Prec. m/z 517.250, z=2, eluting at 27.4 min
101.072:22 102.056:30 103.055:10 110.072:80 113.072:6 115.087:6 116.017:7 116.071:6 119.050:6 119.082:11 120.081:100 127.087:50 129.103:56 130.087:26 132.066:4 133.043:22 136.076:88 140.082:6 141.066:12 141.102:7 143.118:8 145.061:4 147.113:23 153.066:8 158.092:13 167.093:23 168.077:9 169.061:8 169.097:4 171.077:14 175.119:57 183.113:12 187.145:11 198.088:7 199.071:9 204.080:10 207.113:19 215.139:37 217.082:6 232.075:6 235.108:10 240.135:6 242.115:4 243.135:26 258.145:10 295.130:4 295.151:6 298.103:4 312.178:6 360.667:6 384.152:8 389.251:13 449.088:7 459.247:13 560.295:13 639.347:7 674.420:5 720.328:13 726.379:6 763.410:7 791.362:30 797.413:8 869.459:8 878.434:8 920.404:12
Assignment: LEAC[Carbamidomethyl]TFHR (confidence 0.99)
Calculated monoisotopic mass: 1032.4811 Da
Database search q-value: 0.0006
Observed mass: 1032.485 Da
Termini: one end was not made by the enzyme
Peak annotations:
120.081	imm. F
110.072	imm. H
175.119	y1
215.139	a2
791.362	y6
102.056	imm. E
243.135	b2
133.043	imm. C(cam)
560.295	y4
720.328	y5
158.092	y1-NH3
459.247	y3
920.404	y7
360.667	y5²⁺
295.151	y2-NH3
312.178	y2

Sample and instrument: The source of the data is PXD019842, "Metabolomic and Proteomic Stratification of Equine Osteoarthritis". The sample was prepared from Equus caballus. Experimental condition: material: synovial fluid; extract: native (no depletion). The protein sample was treated with trypsin for digestion. Data were collected on Q Exactive.